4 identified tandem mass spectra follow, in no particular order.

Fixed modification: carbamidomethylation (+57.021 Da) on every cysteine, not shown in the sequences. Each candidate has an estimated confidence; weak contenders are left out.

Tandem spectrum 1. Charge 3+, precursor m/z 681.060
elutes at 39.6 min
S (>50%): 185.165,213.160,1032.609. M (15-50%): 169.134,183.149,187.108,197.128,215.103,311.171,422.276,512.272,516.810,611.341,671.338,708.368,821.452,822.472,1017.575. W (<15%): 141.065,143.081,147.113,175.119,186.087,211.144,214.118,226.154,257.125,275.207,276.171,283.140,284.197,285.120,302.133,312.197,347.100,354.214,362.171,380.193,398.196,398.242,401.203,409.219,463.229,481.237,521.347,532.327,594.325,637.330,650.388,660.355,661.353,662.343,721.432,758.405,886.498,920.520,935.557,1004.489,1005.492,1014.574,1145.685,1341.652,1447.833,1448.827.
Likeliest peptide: VIANPVNSTIPITAEVFKK
Reliability: firm
Modified residues: none | Elemental formula: C94H157N23O27 | Monoisotopic mass: 2040.1619 Da | Bonds covered: 14 of 18 | Organism: Homo sapiens | Neutral mass: 2040.158 Da
What each peak is:
147.113  y1+ +K
275.207  y2+ +K
422.276  y3+ +F
521.347  y4+ +V
650.388  y5+ +E
721.432  y6+ +A
822.472  y7+ +T
935.557  y8+ +I
1032.609  y9+ +P
516.810  y9++
1145.685  y10+ +I
1447.833  y13+ +NST
213.160  b2+ +VI
284.197  b3+ +A
398.242  b4+ +N
185.165  a2+
283.140  internal-ANP
302.133  internal-TAE
311.171  internal-NPV
401.203  internal-TAEV
512.272  internal-PITAE
611.341  internal-PITAEV
1448.827  y13+ 13C

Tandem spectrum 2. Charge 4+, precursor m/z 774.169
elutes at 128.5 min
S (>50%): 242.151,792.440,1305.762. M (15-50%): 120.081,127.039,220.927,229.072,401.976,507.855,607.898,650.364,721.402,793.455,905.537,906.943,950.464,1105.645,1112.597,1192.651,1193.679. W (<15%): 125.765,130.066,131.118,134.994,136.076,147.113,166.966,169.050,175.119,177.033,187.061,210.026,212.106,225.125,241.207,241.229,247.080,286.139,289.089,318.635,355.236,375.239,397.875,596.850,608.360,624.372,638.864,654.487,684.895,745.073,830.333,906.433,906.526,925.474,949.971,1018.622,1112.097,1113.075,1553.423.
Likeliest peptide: [Acetyl]-DIEYRLSVGTNEKIQLSSLIAAFQVTR
Reliability: good
Modified residues: acetylation on the N-terminus | Elemental formula: C137H225N37O44 | Monoisotopic mass: 3092.6506 Da | Bonds covered: 10 of 26 | Organism: Homo sapiens | Neutral mass: 3092.647 Da
What each peak is:
175.119  y1+ +R
375.239  y3+ +VT
650.364  y5+ +FQ
721.402  y6+ +A
792.440  y7+ +A
905.537  y8+ +I
1018.622  y9+ +L
1105.645  y10+ +S
1192.651  y11+ +S
596.850  y11++
1305.762  y12+ +L
355.236  internal-IQL
120.081  imm(F)
136.076  imm(Y)

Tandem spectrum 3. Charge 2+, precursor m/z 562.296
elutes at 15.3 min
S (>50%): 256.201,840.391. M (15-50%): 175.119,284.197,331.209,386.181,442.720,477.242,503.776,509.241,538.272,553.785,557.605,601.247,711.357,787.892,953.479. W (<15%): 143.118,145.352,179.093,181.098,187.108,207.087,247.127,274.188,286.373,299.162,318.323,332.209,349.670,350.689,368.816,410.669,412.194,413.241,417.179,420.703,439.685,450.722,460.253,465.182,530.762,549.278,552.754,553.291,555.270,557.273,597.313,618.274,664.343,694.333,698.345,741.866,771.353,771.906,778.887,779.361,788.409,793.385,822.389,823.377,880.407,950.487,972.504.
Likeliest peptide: [Acetyl]-KIENHEGVR
Reliability: good
Modified residues: acetylation on the N-terminus | Elemental formula: C47H78N16O16 | Monoisotopic mass: 1122.5782 Da | Bonds covered: 8 of 8 | Organism: Homo sapiens | Neutral mass: 1122.577 Da
What each peak is:
175.119  y1+ +R
274.188  y2+ +V
331.209  y3+ +G
460.253  y4+ +E
597.313  y5+ +H
299.162  y5++
711.357  y6+ +N
840.391  y7+ +E
420.703  y7++
953.479  y8+ +I
477.242  y8++
284.197  b2+ +[Acetyl]-KI
413.241  b3+ +E
664.343  b5+ +NH
793.385  b6+ +E
694.333  y6-NH3+
822.389  y7-H2O+
823.377  y7-NH3+
412.194  y7-NH3++
143.118  a1+
256.201  a2+
553.291  precursor-H2O++
553.785  precursor-NH3++

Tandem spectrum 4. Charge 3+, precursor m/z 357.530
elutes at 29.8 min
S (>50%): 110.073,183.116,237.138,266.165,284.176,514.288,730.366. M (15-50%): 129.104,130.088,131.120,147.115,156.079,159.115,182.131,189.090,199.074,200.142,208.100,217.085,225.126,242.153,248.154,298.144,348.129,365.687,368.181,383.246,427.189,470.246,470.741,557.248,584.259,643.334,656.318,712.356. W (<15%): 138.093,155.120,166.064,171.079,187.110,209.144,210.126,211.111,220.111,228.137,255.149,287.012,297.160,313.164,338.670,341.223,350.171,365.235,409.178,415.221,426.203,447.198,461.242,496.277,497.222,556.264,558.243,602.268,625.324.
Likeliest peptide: IQVSEMVHK
Reliability: firm
Modified residues: none | Elemental formula: C46H79N13O14S | Monoisotopic mass: 1069.5590 Da | Bonds covered: 7 of 8 | Organism: Homo sapiens | Neutral mass: 1069.568 Da
What each peak is:
147.115  y1+ +K
284.176  y2+ +H
383.246  y3+ +V
514.288  y4+ +M
643.334  y5+ +E
730.366  y6+ +S
365.687  y6++
415.221  y7++ +V
242.153  b2+ +IQ
341.223  b3+ +V
129.104  y1-H2O+
130.088  y1-NH3+
266.165  y2-H2O+
365.235  y3-H2O+
496.277  y4-H2O+
625.324  y5-H2O+
313.164  y5-H2O++
712.356  y6-H2O+
470.246  y8-H2O++
470.741  y8-NH3++
225.126  b2-NH3+
348.129  internal-SEM
368.181  internal-MVH
447.198  internal-VSEM
497.222  internal-EMVH
110.073  imm(H)

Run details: Material from Homo sapiens was analysed. MS/MS fragmentation: HCD.